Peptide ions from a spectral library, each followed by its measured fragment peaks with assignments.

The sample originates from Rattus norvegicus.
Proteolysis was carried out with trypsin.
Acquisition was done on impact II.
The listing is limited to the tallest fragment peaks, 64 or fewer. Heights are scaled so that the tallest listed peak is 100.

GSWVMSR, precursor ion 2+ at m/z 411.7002
(158.954;3);(159.091;20) <imm W>;(197.100;6);(198.630;4);(214.133;8);(215.113;5);(218.149;8);(238.118;3) <y4-NH3^2>
(241.130;7);(245.124;7) <y2-NH3>;(252.634;3);(255.646;10);(258.162;10);(261.090;14);(262.146;7) <y2>;(262.189;5)
(264.647;35);(265.114;7);(274.124;3);(289.142;4);(293.111;5);(297.161;3);(311.150;6);(313.135;9) <b3-H2O>
(328.171;11);(331.162;3) <y5-NH3^2>;(345.192;6);(355.179;3);(360.133;5);(371.219;17);(376.167;6) <y3-NH3>;(381.221;11)
(383.863;4);(387.270;9);(393.193;41) <y3>;(394.658;6);(394.683;4);(419.168;4);(424.152;15);(425.190;4)
(426.169;5);(430.207;4) <b4>;(443.198;100);(475.225;5) <y4-NH3>;(481.216;4);(487.268;4);(488.656;3);(492.253;65) <y4>
(497.287;4);(506.205;4);(510.255;29);(512.257;6);(528.278;4);(540.274;6);(550.335;11);(556.281;36)
(562.258;4);(572.265;4);(641.298;30);(643.301;4);(655.384;4);(659.330;7);(678.343;18) <y5>;(687.324;13)
Certainty: 95%